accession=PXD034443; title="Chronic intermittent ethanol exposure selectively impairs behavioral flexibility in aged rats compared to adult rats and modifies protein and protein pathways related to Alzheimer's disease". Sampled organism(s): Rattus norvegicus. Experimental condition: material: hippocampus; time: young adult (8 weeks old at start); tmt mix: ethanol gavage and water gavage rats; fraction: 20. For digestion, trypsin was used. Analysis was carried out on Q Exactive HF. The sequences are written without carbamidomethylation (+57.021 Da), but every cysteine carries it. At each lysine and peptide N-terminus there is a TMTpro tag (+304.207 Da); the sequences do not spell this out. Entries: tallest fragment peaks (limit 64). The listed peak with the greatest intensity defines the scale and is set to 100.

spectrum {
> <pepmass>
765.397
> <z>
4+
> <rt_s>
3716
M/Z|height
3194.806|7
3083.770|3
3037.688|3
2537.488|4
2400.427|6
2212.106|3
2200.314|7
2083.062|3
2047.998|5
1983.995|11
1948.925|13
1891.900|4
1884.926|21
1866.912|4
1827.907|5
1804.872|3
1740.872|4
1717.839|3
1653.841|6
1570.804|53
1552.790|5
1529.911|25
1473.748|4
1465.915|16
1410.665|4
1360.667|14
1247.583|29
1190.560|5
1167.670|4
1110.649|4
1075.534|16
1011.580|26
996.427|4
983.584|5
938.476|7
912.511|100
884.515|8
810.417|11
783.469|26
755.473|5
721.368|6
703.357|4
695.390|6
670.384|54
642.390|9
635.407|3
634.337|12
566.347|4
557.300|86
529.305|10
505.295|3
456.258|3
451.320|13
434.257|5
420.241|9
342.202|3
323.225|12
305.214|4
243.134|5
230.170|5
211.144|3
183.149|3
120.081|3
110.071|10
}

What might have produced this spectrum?
DHIIEVVGSSM[Oxidation]PLIGDHQDEDK
Conf.: 99%

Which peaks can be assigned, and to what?
451.320  y1
566.347  y2
695.390  y3
810.417  y4
938.476  y5
1075.534  y6
1190.560  y7
1247.583  y8
1360.667  y9
1473.748  y10
1570.804  y11
1717.839  y12
1804.872  y13
1891.900  y14
1948.925  y15
2047.998  y16
420.241  b1
557.300  b2
670.384  b3
783.469  b4
912.511  b5
1011.580  b6
1110.649  b7
1167.670  b8
1552.790  y11-18
1653.841  y12-64
1740.872  y13-64
1827.907  y14-64
1884.926  y15-64
1983.995  y16-64
2083.062  y17-64
2212.106  y18-64
529.305  a2
642.390  a3
755.473  a4
884.515  a5
983.584  a6
183.149  int. PL-28
211.144  int. PL
243.134  int. IE
342.202  int. IEV
110.071  immonium H
305.214  intact tag

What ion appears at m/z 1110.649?
The ion observed at m/z 1110.649 is b7. It represents the first 7 residues (DHIIEVV), charge 1+.

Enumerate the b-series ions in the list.
b1, b2, b3, b4, b5, b6, b7 and b8.

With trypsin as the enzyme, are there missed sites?
Missed sites: 0.